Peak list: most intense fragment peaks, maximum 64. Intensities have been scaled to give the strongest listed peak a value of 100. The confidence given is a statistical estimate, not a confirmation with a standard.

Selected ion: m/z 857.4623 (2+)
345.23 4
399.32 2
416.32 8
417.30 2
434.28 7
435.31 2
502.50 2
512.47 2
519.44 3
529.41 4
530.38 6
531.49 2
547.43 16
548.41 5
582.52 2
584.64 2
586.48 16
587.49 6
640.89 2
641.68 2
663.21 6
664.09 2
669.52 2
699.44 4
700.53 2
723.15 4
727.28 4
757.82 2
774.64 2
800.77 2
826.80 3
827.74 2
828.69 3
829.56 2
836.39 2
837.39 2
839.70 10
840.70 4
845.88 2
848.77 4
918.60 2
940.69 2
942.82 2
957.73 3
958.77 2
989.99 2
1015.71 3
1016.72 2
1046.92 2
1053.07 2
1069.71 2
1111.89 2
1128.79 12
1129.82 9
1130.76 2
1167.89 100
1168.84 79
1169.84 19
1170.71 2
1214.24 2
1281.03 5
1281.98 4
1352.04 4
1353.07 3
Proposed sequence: NFTAIPIEELPSNIR
Match confidence: 99%
Molecular formula: C77H124N20O24
Theoretical neutral mass: 1712.9097 Da
Precursor error: +0.2 ppm
Intensity explained: 77%
Backbone bonds with an ion: 9 of 14
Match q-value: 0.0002
Measured neutral mass: 1712.910 Da
Assigned peaks:
345.23 4 b3-H2O
399.32 2 ?
416.32 8 b4-H2O
417.30 2 ?
434.28 7 b4
435.31 2 b4 iso1
502.50 2 ?
512.47 2 ?
519.44 3 a5
529.41 4 b5-H2O
530.38 6 b5-NH3
531.49 2 b5-NH3 iso1
547.43 16 b5
548.41 5 b5 iso1
582.52 2 ?
584.64 2 y10++
586.48 16 y5
587.49 6 y5 iso1
640.89 2 ?
641.68 2 ?
663.21 6 ?
664.09 2 ?
669.52 2 ?
699.44 4 y6
700.53 2 y6 iso1
723.15 4 ?
727.28 4 y13++
757.82 2 ?
774.64 2 ?
800.77 2 y14++
826.80 3 ?
827.74 2 ?
828.69 3 y7
829.56 2 ?
836.39 2 ?
837.39 2 ?
839.70 10 ?
840.70 4 ?
845.88 2 ?
848.77 4 p-H2O++
918.60 2 ?
940.69 2 ?
942.82 2 ?
957.73 3 y8
958.77 2 ?
989.99 2 ?
1015.71 3 b9
1016.72 2 b9 iso1
1046.92 2 ?
1053.07 2 ?
1069.71 2 ?
1111.89 2 ?
1128.79 12 b10
1129.82 9 b10 iso1
1130.76 2 ?
1167.89 100 y10
1168.84 79 y10 iso1
1169.84 19 ?
1170.71 2 ?
1214.24 2 ?
1281.03 5 y11
1281.98 4 y11 iso1
1352.04 4 y12
1353.07 3 y12 iso1

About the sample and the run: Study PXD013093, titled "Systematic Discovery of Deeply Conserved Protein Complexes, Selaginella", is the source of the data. Source species: Selaginella moellendorffii. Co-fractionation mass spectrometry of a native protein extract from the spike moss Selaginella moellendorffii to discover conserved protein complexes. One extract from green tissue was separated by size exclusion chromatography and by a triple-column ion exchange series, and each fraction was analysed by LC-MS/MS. Recorded for this sample: run type: fraction series; material: green tissue; extract: native protein extract, size exclusion chromatography; fraction: SEC fraction 06. Digestion enzyme: trypsin. Acquired on Orbitrap Fusion Lumos. The fragment scans are low resolution (about ±0.5 m/z).